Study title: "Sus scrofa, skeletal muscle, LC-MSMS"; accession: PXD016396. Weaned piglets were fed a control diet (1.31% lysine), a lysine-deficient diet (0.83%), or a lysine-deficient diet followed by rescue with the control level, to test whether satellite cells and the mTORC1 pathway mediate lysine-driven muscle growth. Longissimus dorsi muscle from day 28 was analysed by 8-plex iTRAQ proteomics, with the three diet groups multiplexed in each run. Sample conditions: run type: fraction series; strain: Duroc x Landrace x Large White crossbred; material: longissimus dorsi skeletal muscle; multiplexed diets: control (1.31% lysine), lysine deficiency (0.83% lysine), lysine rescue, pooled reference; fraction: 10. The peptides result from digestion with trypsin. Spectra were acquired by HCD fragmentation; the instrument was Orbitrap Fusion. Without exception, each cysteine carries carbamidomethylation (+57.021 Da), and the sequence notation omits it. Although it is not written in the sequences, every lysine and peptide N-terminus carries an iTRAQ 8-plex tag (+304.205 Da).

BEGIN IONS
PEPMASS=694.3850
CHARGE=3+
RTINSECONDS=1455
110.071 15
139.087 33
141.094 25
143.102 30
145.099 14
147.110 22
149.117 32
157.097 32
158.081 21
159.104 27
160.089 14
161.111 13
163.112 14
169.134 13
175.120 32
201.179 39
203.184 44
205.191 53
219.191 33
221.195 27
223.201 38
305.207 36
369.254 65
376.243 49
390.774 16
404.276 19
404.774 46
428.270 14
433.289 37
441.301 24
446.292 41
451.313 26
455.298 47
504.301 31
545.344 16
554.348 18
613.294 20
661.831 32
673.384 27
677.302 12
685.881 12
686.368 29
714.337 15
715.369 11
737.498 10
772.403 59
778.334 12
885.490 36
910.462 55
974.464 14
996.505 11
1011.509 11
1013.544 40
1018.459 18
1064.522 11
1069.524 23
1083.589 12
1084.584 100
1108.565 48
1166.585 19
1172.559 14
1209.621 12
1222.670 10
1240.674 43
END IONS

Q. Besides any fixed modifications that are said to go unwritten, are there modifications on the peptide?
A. Yes (oxidation on M11).

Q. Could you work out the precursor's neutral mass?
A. Applying (m/z − 1.00728) × 3 yields 2080.133 Da.

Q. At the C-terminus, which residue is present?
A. R (arginine).

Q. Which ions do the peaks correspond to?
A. y1 +R at 175.12, y5 at 677.30, y6 +T at 778.33, y8 +PV at 974.46, y10 +PT at 1172.56, b1 +K at 737.50, b1++ at 369.25, b2++ +A at 404.77, b3++ +T at 455.30, b5++ +PT at 554.35, y6-CH4SO at 714.34, y8-CH4SO at 910.46, y9-CH4SO at 1011.51, b3-H2O++ at 446.29, b5-H2O++ at 545.34

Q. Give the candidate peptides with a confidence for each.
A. KATPTPVTPEM[+15.9949]ER - 99%